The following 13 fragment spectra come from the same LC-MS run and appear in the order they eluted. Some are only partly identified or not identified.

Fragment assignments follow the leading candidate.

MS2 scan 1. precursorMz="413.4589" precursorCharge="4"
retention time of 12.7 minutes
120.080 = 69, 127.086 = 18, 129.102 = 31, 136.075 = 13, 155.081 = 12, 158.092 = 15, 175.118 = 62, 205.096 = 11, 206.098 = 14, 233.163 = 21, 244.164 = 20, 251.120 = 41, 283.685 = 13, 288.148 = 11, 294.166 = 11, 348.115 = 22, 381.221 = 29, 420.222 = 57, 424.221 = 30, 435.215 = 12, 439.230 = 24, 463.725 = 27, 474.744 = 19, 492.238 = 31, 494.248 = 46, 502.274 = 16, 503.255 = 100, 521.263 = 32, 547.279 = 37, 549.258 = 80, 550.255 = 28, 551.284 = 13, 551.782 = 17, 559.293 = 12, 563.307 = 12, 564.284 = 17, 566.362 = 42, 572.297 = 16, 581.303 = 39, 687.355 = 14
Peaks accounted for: y10^2 at 503.255 | b5 at 549.258 | imm F at 120.080 | y1 at 175.118 | y10-18^2 at 494.248 | y5 at 547.279 | a5 at 521.263 | b4 at 492.238 | y8^2 at 424.221 | y9^2 at 474.744 | GP-28 internal at 127.086 | y11^2 at 551.782 | y1-17 at 158.092 | b3 at 435.215 | GP internal at 155.081 | b2 at 288.148 | FG internal at 205.096
Peptide call: RMFGGPGTGSRPSSTR
Estimated confidence: 0.99
Modifications: none | Theoretical neutral mass: 1649.8056 Da | Bond coverage: 9 of 15 | Species: Canis lupus | Neutral mass: 1649.806 Da

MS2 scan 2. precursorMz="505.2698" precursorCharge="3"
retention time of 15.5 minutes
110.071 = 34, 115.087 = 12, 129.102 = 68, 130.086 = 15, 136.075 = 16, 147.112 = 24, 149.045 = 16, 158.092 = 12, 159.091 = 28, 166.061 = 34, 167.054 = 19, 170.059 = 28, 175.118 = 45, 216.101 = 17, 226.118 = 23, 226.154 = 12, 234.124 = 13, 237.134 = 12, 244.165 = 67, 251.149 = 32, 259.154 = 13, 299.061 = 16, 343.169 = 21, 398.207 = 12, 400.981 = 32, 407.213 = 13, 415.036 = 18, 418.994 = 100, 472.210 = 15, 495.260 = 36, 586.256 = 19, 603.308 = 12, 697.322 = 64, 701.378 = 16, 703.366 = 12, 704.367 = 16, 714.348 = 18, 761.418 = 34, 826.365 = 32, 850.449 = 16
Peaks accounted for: y1-18 at 129.102 | y2 at 244.165 | b6-17 at 697.322 | y1 at 147.112 | b3 at 343.169 | b5 at 586.256 | b6 at 714.348 | y7 at 701.378 | y1-17 at 130.086 | b4 at 472.210 | b7^2 at 407.213 | y2-18 at 226.154 | b7-18^2 at 398.207
Peptide call: RADENKVDGVSVPK
Estimated confidence: 0.99
Modifications: none | Theoretical neutral mass: 1512.7896 Da | Bond coverage: 7 of 13 | Species: Canis lupus | Neutral mass: 1512.788 Da

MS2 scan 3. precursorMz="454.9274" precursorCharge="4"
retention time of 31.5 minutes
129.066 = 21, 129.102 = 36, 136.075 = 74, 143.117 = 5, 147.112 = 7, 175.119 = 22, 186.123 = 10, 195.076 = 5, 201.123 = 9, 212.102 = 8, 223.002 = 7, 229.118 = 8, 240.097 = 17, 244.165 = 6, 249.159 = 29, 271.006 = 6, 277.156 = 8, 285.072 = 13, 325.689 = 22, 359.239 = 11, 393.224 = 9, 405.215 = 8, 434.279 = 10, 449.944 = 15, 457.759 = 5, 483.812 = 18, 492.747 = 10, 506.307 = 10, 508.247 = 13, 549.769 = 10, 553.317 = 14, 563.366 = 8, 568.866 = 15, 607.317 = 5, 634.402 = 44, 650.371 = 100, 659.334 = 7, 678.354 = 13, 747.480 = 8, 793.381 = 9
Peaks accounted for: y6 at 650.371 | imm Y at 136.075 | y1 at 175.119 | y6^2 at 325.689 | b2-18 at 240.097 | y5 at 553.317 | y3 at 359.239 | y10^2 at 549.769 | GK internal at 186.123 | y9^2 at 492.747
Peptide call: EQC[+45.9877]C[+45.9877]YNC[+45.9877]GKPGHLAR
Estimated confidence: 0.90
Neutral mass: 1815.680 Da

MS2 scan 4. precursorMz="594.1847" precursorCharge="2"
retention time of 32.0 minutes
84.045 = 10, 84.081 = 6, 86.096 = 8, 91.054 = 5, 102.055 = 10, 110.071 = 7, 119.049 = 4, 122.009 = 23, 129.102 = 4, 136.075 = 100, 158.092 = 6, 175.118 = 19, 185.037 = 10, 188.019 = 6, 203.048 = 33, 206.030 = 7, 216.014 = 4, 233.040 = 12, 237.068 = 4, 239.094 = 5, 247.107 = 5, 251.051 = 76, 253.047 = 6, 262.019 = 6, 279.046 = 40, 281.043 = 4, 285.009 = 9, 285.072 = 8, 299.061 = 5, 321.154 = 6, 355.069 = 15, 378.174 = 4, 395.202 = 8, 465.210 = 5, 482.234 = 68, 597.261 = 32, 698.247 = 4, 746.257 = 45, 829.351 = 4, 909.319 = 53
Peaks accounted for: imm Y at 136.075 | a2 at 251.051 | y4 at 482.234 | y7 at 909.319 | y6 at 746.257 | b2 at 279.046 | y5 at 597.261 | a1 at 122.009 | y1 at 175.118 | imm E at 102.055 | imm E-18 at 84.045 | y3 at 395.202 | y1-17 at 158.092 | y2-17 at 321.154 | y4-17 at 465.210 | y3-17 at 378.174
Peptide call: C[+45.9877]EYC[+45.9877]DSGYR
Estimated confidence: 0.90
Neutral mass: 1186.355 Da

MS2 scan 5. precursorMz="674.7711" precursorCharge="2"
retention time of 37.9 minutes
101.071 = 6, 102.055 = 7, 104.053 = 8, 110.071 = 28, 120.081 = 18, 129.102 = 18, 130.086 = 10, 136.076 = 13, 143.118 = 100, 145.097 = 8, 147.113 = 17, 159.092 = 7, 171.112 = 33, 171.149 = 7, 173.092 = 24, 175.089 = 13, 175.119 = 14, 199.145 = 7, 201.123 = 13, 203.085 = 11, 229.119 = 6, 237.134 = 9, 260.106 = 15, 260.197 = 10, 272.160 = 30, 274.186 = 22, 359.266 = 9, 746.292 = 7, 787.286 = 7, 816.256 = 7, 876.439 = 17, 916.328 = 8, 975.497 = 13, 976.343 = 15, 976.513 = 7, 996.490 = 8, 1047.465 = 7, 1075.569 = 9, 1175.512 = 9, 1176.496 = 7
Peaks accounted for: y8 at 976.343 | b3 at 260.106 | y1 at 175.119 | imm Y at 136.076 | a2 at 175.089 | b2 at 203.085 | imm M at 104.053 | y6 at 746.292
Peptide call: MAGIDDC[+45.9877]YTSAR
Estimated confidence: 0.90
Neutral mass: 1347.528 Da

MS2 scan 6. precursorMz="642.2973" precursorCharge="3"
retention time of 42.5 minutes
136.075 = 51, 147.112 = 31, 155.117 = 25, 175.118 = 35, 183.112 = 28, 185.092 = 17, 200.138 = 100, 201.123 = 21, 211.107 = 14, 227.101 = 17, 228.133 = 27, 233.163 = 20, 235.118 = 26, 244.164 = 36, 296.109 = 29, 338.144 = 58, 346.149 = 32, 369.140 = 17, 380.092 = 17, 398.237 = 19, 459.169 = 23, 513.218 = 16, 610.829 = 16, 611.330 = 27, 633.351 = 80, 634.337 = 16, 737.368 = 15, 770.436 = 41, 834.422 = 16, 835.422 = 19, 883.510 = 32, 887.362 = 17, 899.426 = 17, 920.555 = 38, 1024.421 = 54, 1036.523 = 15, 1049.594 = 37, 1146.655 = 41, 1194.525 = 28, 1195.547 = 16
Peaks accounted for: a2 at 200.138 | y8 at 1024.421 | imm Y at 136.075 | y1 at 147.112 | y2 at 296.109 | y10 at 1194.525 | b2 at 228.133 | y3 at 459.169 | y7 at 887.362 | b2-17 at 211.107
Peptide call: NLDSTTVAVHGEEIYC[+45.9877]K
Estimated confidence: 0.90
Species: Canis lupus | Neutral mass: 1923.870 Da

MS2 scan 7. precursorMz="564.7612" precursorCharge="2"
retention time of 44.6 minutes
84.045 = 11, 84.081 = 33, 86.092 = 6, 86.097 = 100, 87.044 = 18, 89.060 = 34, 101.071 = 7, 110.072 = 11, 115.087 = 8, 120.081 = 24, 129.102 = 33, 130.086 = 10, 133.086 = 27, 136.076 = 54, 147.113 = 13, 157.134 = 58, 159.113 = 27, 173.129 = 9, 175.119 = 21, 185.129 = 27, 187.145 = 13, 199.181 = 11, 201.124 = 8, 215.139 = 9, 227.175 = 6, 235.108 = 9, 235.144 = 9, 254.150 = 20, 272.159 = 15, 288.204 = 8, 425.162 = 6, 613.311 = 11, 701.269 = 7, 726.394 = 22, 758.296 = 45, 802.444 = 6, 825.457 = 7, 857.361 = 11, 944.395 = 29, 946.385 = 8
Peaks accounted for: imm L/I at 86.097 | a2 at 157.134 | y6 at 758.296 | y8 at 944.395 | b2 at 185.129 | imm F at 120.081 | y1 at 175.119 | b3-18 at 254.150 | b3 at 272.159 | y7 at 857.361 | imm E-18 at 84.045 | LS-28 internal at 173.129 | LS internal at 201.124 | y5 at 701.269 | y3 at 425.162
Peptide call: ALSVGFETC[+45.9877]R
Estimated confidence: 0.90
Species: Canis lupus | Neutral mass: 1127.508 Da

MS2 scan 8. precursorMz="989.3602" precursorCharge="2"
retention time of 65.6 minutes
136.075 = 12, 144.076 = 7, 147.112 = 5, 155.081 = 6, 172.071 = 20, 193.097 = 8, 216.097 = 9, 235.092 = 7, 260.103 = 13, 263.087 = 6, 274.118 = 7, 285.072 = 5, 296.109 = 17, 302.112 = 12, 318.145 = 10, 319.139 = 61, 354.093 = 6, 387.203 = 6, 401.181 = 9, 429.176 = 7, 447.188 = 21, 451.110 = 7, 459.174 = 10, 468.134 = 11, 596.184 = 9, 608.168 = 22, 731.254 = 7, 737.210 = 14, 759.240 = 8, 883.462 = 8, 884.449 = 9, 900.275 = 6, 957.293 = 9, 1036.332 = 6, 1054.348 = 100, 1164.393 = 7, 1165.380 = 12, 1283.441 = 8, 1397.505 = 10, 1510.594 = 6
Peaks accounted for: y8 at 1054.348 | b3 at 319.139 | y4 at 608.168 | PGYE internal at 447.188 | b2 at 172.071 | y2 at 296.109 | y5 at 737.210 | y9-17 at 1165.380 | imm Y at 136.075 | b3-17 at 302.112 | b4 at 468.134 | y3 at 459.174 | y11 at 1397.505 | PGY internal at 318.145 | y7 at 957.293 | NT internal at 216.097 | PGYEC[+45.9877] internal at 596.184 | PGYEC[+45.9877]Y internal at 759.240 | y10 at 1283.441 | y9-18 at 1164.393 | a2 at 144.076 | b4-17 at 451.110 | C[+45.9877]L-28 internal at 235.092 | y8-18 at 1036.332 | C[+45.9877]L internal at 263.087 | GFC[+45.9877] internal at 354.093 | PG internal at 155.081 | y6 at 900.275 | y1 at 147.112
Peptide call: NGFC[+45.9877]LNTQPGYEC[+45.9877]YC[+45.9877]K
Estimated confidence: 0.90
Neutral mass: 1976.706 Da

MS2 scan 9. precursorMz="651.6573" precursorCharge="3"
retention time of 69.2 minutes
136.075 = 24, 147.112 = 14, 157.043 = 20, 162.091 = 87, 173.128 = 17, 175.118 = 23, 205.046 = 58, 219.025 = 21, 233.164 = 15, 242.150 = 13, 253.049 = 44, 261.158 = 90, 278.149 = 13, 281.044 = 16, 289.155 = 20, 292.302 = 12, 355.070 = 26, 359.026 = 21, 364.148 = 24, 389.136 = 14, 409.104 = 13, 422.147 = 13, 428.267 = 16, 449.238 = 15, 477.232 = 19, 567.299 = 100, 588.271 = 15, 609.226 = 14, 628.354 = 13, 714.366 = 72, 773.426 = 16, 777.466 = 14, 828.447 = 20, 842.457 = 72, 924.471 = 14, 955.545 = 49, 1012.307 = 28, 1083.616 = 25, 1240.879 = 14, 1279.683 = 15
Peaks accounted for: y5 at 567.299 | y7 at 842.457 | y6 at 714.366 | y8 at 955.545 | a2 at 253.049 | TDF internal at 364.148 | y1 at 175.118 | y14-17^2 at 828.447 | LTDF internal at 477.232 | b2 at 281.044 | b3 at 409.104
Peptide call: C[+45.9877]MQLTDFILKFPHSAR
Estimated confidence: 0.90
Neutral mass: 1951.950 Da

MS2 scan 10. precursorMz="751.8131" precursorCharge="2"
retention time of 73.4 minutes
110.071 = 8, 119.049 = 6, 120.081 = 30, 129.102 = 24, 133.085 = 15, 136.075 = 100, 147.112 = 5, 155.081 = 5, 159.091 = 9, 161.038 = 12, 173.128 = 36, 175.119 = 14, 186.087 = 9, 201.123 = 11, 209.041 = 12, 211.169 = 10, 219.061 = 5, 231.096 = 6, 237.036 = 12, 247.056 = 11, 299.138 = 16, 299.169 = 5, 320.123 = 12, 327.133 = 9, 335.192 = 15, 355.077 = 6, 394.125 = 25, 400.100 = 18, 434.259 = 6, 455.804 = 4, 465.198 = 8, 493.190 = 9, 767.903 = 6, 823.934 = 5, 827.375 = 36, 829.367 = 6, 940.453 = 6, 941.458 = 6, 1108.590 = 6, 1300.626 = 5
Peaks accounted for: imm Y at 136.075 | VT-28 internal at 173.128 | y7 at 827.375 | imm F at 120.081 | PC[+45.9877]F internal at 394.125 | y1-18 at 129.102 | b3 at 400.100 | YY-28 internal at 299.138 | y3 at 335.192 | a2 at 209.041 | b2 at 237.036 | PC[+45.9877] internal at 247.056 | VT internal at 201.123 | PC[+45.9877]FV internal at 493.190 | YY internal at 327.133 | y8 iso1 at 941.458 | y8 at 940.453 | y4 at 434.259 | y1 at 147.112 | PC[+45.9877]-28 internal at 219.061
Peptide call: SC[+45.9877]YYLPC[+45.9877]FVTSK
Estimated confidence: 0.90
Neutral mass: 1501.612 Da

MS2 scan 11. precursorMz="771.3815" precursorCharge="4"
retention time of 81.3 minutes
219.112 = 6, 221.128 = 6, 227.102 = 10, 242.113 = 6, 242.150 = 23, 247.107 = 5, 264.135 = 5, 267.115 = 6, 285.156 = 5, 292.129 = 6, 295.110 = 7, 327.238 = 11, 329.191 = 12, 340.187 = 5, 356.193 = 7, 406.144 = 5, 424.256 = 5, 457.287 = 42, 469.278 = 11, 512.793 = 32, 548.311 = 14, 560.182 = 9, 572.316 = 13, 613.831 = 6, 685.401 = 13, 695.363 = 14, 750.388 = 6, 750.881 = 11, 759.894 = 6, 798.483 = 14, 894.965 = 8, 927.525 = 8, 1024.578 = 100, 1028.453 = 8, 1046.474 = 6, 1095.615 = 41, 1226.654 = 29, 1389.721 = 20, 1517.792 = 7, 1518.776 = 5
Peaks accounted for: y9 at 1024.578 | y4 at 457.287 | y10 at 1095.615 | y9^2 at 512.793 | y11 at 1226.654 | b3 at 242.150 | y12 at 1389.721 | y7 at 798.483 | y10^2 at 548.311 | y12^2 at 695.363 | y6 at 685.401 | y5 at 572.316 | y3 at 329.191 | y13-17^2 at 750.881 | b5 at 469.278 | PE internal at 227.102 | b10-18 at 1028.453 | y8 at 927.525 | y16^2 at 894.965 | AGIN internal at 356.193 | YM internal at 295.110 | QY internal at 292.129 | y11^2 at 613.831 | YM-28 internal at 267.115 | y13-18^2 at 750.388 | PEI internal at 340.187 | QY-28 internal at 264.135 | GIN internal at 285.156
Peptide call: LAGINPC[+45.9877]TETFTGTLQYMAPEIIDKGPR
Estimated confidence: 0.90
Species: Canis lupus | Neutral mass: 3081.497 Da

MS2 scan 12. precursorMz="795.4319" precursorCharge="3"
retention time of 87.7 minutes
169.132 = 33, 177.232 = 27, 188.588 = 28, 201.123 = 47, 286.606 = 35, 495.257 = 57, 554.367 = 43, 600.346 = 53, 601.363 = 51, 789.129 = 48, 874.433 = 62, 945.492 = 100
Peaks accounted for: y9 at 945.492 | y8 at 874.433 | y5 at 495.257 | b6 at 554.367
Peptide call: KGLIAAIC[+45.9877]AGPTALLAHEIGFGSK
Estimated confidence: 0.60
Neutral mass: 2383.274 Da

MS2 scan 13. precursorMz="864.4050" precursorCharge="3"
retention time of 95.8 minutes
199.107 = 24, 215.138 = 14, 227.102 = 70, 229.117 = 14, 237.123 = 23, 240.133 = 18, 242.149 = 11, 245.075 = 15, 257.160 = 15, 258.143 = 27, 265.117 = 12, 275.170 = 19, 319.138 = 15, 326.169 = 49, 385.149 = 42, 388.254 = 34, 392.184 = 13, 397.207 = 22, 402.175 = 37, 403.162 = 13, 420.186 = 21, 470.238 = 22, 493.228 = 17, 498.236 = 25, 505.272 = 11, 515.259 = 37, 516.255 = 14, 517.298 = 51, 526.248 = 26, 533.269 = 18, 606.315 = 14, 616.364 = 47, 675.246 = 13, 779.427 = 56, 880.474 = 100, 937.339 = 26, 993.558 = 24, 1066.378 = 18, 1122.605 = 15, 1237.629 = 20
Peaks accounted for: y7 at 880.474 | PE internal at 227.102 | y6 at 779.427 | y4 at 517.298 | PEV internal at 326.169 | y5 at 616.364 | b5-18 at 515.259 | b4-18 at 402.175 | y3 at 388.254 | y2-17 at 258.143 | PEVAE internal at 526.248 | PE-28 internal at 199.107 | y8 at 993.558 | TY-28 internal at 237.123 | PEVA internal at 397.207 | b4 at 420.186 | y10 at 1237.629 | y2 at 275.170 | b5 at 533.269 | TYVE internal at 493.228 | b3 at 319.138 | y9 at 1122.605 | DE internal at 245.075 | y2-18 at 257.160 | TL internal at 215.138 | EV internal at 229.117 | b4-17 at 403.162 | PEVAEC[+45.9877] internal at 675.246 | TY internal at 265.117 | LQ internal at 242.149 | a5 at 505.272
Peptide call: GNFTLPEVAEC[+45.9877]FDEITYVELQK
Estimated confidence: 0.90
Species: Canis lupus | Neutral mass: 2590.193 Da

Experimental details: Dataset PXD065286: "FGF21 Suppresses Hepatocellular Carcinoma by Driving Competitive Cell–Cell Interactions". The biological material was derived from Canis lupus familiaris. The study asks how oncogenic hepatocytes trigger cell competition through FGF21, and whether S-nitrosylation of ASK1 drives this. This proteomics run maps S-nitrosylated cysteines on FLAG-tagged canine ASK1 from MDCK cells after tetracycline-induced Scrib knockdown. Recorded for this sample: strain: MDCK; material: cells; genotype: FLAG-tagged ASK1 stable expression with tetracycline-inducible Scrib shRNA; extract: biotin switch, anti-FLAG immunoprecipitation of ASK1, trypsin digest. Cleaved with trypsin. Acquisition instrument: Q Exactive.